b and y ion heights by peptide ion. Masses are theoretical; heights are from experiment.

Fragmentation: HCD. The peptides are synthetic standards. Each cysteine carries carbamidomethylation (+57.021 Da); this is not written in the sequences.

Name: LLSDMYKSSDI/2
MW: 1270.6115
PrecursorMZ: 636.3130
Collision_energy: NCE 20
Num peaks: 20
132.102 6 y1
227.175 52 b2
247.129 9 y2
314.207 6 b3
421.193 2 y4
429.234 6 b4
523.229 5 y9 2+
549.288 11 y5
560.275 7 b5
570.766 20 b10 2+
579.771 5 y10 2+
712.351 17 y6
723.338 5 b6
843.392 9 y7
851.433 4 b7
958.419 13 y8
1025.497 5 b9
1045.451 100 y9
1140.524 11 b10
1158.535 6 y10

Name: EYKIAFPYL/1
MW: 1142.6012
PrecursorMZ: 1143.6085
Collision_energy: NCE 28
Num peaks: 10
295.165 4 y2
392.218 28 y3
421.208 9 b3
534.292 32 b4
539.286 32 y4
605.329 43 b5
752.398 100 b6
849.451 5 b7
851.503 8 y7
1012.514 7 b8

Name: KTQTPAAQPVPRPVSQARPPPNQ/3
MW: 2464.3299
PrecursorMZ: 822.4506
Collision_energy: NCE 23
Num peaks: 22
147.076 4 y1
230.150 6 b2
358.208 6 b3
459.256 19 b4
552.278 7 y5
638.362 5 b12 2+
698.383 2 b7
722.394 5 y13 2+
820.455 25 y15 2+
826.442 5 b8
884.484 8 y16 2+
920.003 3 y17 2+
955.521 3 y18 2+
957.537 6 b18 2+
1004.048 100 y19 2+
1022.563 2 b10
1054.572 23 y20 2+
1054.590 23 b20 2+
1118.601 22 y21 2+
1119.616 5 b11
1169.125 32 y22 2+
1190.628 2 y11

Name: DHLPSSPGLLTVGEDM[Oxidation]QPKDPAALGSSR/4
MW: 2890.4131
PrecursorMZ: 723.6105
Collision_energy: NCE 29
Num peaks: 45
175.119 2 y1
253.093 21 b2
262.151 1 y2
349.183 1 y3
366.177 34 b3
367.677 1 b7 2+
379.711 2 y8 2+
396.188 7 b8 2+
406.204 8 y4
452.730 16 b9 2+
463.230 1 b4
501.272 1 y10 2+
509.272 10 b10 2+
519.289 5 y5
549.799 4 y11 2+
559.796 11 b11 2+
590.326 3 y6
591.953 3 y17 3+
613.828 1 y12 2+
625.635 1 y18 3+
637.294 10 b6
637.841 1 b13 2+
661.363 1 y7
663.330 1 y19 3+
687.346 11 y13 2+
702.362 1 b14 2+
744.859 6 y14 2+
752.383 2 y22 3+
758.416 23 y8
791.368 28 b8
809.380 10 y15 2+
837.891 100 y16 2+
873.442 4 y9
880.450 1 y26 3+
887.425 35 y17 2+
904.452 33 b9
906.441 11 b27 3+
937.949 40 y18 2+
994.491 8 y19 2+
1001.537 1 y10
1017.536 7 b10
1079.544 1 y21 2+
1098.590 10 y11
1118.584 3 b11
1226.649 1 y12

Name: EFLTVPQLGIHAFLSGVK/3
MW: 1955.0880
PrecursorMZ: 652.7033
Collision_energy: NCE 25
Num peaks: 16
147.113 1 y1
277.118 10 b2
390.202 2 b3
491.250 2 b4
514.798 1 y10 2+
571.340 1 y11 2+
635.369 1 y12 2+
683.896 100 y13 2+
721.424 1 y7
733.430 18 y14 2+
783.954 17 y15 2+
840.496 9 y16 2+
858.483 3 y8
1028.589 3 y10
1141.673 2 y11
1366.784 2 y13

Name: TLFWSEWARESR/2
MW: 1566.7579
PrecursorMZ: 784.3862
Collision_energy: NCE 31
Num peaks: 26
175.119 26 y1
215.139 48 b2
262.151 100 y2
362.207 26 b3
391.194 9 y3
402.709 18 y6 2+
467.230 3 y7 2+
510.746 4 y8 2+
547.295 2 y4
548.287 7 b4
603.786 17 y9 2+
618.332 36 y5
635.319 2 b5
677.320 31 y10 2+
733.862 9 y11 2+
764.361 2 b6
804.411 14 y6
933.454 3 y7
950.441 2 b7
1020.486 10 y8
1021.478 5 b8
1177.579 6 b9
1206.565 5 y9
1306.621 40 b10
1353.633 3 y10
1393.654 10 b11

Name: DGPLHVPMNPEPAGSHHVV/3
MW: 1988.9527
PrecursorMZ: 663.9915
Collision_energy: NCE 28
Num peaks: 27
118.086 2 y1
217.155 2 y2
270.108 1 b3
354.214 5 y3
358.690 3 b7 2+
402.212 40 y8 2+
424.210 2 b8 2+
481.232 22 b9 2+
491.272 2 y4
515.259 11 y10 2+
520.251 9 b5
529.758 11 b10 2+
572.281 3 y11 2+
594.279 7 b11 2+
619.320 38 b6
635.326 7 y6
642.806 1 b12 2+
686.327 17 y13 2+
706.363 5 y7
716.373 1 b7
735.862 1 y14 2+
803.416 100 y8
847.413 12 b8
932.458 2 y9
961.456 44 b9
1029.511 5 y10
1187.551 6 b11

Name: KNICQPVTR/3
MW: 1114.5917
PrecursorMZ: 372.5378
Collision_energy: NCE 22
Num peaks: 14
175.119 4 y1
236.648 25 y4 2+
243.145 2 b2
258.634 6 b4 2+
276.167 27 y2
322.663 3 b5 2+
356.229 19 b3
371.189 1 b6 2+
375.235 16 y3
380.692 1 y6 2+
472.288 100 y4
516.260 22 b4
600.346 2 y5
644.318 13 b5